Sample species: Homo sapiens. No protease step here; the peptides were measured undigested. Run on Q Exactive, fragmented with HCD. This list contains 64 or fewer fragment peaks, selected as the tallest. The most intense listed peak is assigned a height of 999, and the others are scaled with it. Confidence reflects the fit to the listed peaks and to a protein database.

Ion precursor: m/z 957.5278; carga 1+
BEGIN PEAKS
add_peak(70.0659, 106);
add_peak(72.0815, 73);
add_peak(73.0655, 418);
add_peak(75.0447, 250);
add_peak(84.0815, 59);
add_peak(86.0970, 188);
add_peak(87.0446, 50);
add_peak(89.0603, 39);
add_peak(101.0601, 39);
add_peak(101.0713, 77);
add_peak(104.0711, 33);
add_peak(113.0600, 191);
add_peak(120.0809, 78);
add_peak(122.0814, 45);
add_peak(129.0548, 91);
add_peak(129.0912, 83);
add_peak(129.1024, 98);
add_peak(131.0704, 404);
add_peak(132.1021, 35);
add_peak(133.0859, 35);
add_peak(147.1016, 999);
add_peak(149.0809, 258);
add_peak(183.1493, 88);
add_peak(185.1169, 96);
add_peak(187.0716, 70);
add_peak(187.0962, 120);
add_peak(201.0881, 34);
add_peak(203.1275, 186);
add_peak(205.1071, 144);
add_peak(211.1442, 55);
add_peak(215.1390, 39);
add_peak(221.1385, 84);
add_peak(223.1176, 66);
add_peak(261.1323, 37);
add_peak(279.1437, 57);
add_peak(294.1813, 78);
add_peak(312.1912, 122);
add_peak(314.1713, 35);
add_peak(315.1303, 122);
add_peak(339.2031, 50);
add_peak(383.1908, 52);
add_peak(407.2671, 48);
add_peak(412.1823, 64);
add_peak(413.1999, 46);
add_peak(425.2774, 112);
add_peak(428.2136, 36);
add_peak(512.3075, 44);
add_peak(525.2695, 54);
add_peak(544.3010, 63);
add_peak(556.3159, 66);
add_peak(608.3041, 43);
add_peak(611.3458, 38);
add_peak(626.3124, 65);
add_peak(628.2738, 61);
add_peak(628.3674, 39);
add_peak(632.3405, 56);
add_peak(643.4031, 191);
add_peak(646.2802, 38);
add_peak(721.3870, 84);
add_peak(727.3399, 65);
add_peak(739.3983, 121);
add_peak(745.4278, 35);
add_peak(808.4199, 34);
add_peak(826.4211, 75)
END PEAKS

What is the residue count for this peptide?
The peptide is 9 residues long.

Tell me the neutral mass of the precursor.
956.521 Da, the result of (m/z minus 1.00728) times 1.

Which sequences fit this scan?
GEQPITLSI (0.99)

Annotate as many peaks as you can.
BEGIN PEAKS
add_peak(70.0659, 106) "imm(P)";
add_peak(72.0815, 73) "unassigned";
add_peak(73.0655, 418) "unassigned";
add_peak(75.0447, 250) "unassigned";
add_peak(84.0815, 59) "unassigned";
add_peak(86.0970, 188) "imm(L/I)";
add_peak(87.0446, 50) "unassigned";
add_peak(89.0603, 39) "unassigned";
add_peak(101.0601, 39) "unassigned";
add_peak(101.0713, 77) "imm(Q)";
add_peak(104.0711, 33) "unassigned";
add_peak(113.0600, 191) "unassigned";
add_peak(120.0809, 78) "unassigned";
add_peak(122.0814, 45) "unassigned";
add_peak(129.0548, 91) "unassigned";
add_peak(129.0912, 83) "unassigned";
add_peak(129.1024, 98) "unassigned";
add_peak(131.0704, 404) "unassigned";
add_peak(132.1021, 35) "y1";
add_peak(133.0859, 35) "unassigned";
add_peak(147.1016, 999) "unassigned";
add_peak(149.0809, 258) "unassigned";
add_peak(183.1493, 88) "unassigned";
add_peak(185.1169, 96) "unassigned";
add_peak(187.0716, 70) "b2";
add_peak(187.0962, 120) "unassigned";
add_peak(201.0881, 34) "unassigned";
add_peak(203.1275, 186) "unassigned";
add_peak(205.1071, 144) "unassigned";
add_peak(211.1442, 55) "unassigned";
add_peak(215.1390, 39) "unassigned";
add_peak(221.1385, 84) "unassigned";
add_peak(223.1176, 66) "unassigned";
add_peak(261.1323, 37) "unassigned";
add_peak(279.1437, 57) "unassigned";
add_peak(294.1813, 78) "unassigned";
add_peak(312.1912, 122) "unassigned";
add_peak(314.1713, 35) "unassigned";
add_peak(315.1303, 122) "b3";
add_peak(339.2031, 50) "unassigned";
add_peak(383.1908, 52) "unassigned";
add_peak(407.2671, 48) "unassigned";
add_peak(412.1823, 64) "b4";
add_peak(413.1999, 46) "unassigned";
add_peak(425.2774, 112) "unassigned";
add_peak(428.2136, 36) "unassigned";
add_peak(512.3075, 44) "unassigned";
add_peak(525.2695, 54) "b5";
add_peak(544.3010, 63) "unassigned";
add_peak(556.3159, 66) "unassigned";
add_peak(608.3041, 43) "b6-H2O";
add_peak(611.3458, 38) "unassigned";
add_peak(626.3124, 65) "b6";
add_peak(628.2738, 61) "unassigned";
add_peak(628.3674, 39) "unassigned";
add_peak(632.3405, 56) "unassigned";
add_peak(643.4031, 191) "y6";
add_peak(646.2802, 38) "unassigned";
add_peak(721.3870, 84) "b7-H2O";
add_peak(727.3399, 65) "unassigned";
add_peak(739.3983, 121) "b7";
add_peak(745.4278, 35) "unassigned";
add_peak(808.4199, 34) "b8-H2O";
add_peak(826.4211, 75) "unassigned"
END PEAKS

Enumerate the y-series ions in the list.
y1 and y6.

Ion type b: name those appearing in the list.
b2, b3, b4, b5, b6 and b7.